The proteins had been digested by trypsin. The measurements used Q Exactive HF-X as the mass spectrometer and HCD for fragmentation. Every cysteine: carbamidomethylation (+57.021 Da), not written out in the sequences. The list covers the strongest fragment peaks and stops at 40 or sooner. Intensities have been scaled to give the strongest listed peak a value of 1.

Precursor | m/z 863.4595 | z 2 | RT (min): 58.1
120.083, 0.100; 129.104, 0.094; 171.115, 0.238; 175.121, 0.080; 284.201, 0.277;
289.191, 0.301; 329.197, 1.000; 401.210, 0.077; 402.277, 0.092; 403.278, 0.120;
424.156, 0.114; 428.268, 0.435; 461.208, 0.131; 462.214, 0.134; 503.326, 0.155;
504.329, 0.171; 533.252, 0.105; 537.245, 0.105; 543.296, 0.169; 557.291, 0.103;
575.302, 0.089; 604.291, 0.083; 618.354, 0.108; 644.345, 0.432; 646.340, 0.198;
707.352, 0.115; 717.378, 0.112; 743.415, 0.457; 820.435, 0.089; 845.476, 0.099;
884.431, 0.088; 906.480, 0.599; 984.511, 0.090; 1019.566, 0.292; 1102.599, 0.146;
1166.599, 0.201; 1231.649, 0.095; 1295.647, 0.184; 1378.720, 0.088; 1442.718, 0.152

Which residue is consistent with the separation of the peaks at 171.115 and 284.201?
The distance between the peaks is 113.086, which fits the residue mass of leucine or isoleucine (L/I), 113.084.

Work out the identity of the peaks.
175.121 y1, 329.197 y3, 428.268 y4, 543.296 y5, 644.345 y6, 743.415 y7, 906.480 y8, 1019.566 y9, 1166.599 y10, 1295.647 y11, 1442.718 y12, 171.115 b2, 284.201 b3, 707.352 b6, 820.435 b7, 1102.599 y10-CH4SO, 1231.649 y11-CH4SO, 1378.720 y12-CH4SO, 424.156 FEM[Oxidation] internal, 537.245 IFEM[Oxidation] internal, 120.083 imm. F

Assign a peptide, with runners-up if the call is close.
VAIFEM[Oxidation]LYVTDVPGR (high, 99%)

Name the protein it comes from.
Transcription antitermination protein NusB (nusB, A0AAW9K3P9, Carnobacterium maltaromaticum), residues 94 to 108.

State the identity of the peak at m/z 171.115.
You are looking at b2 at m/z 171.115, which corresponds to the first 2 residues (VA), charge 1+.

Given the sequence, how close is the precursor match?
m/z calculated: 863.4476. Resulting error: +13.7 ppm.